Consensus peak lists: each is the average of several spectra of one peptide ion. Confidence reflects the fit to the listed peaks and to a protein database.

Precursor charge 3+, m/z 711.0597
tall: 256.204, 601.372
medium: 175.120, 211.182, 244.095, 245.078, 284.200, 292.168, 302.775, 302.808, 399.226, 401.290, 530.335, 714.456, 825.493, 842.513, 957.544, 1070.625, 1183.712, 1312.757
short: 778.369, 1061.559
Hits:
- [+57.0215]-LLDEYKELLDQIAELLR (confidence 0.99)
Mods: carbamidomethylation on the N-terminus; Intensity explained: 91%; Bonds covered: 12 of 16; Order not shown by the fragments: L1-L2, E4-K6
Ions assigned: 175.120 = y1; 244.095 = internal DQ; 245.078 = internal DE; 256.204 = a2; 284.200 = b2; 292.168 = internal YK; 399.226 = b3; 401.290 = y3; 530.335 = y4; 601.372 = y5; 714.456 = y6; 825.493 = y7-NH3; 842.513 = y7; 957.544 = y8; 1061.559 = b8; 1070.625 = y9; 1183.712 = y10; 1312.757 = y11

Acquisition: Source organism: Escherichia coli. Frag. method: HCD.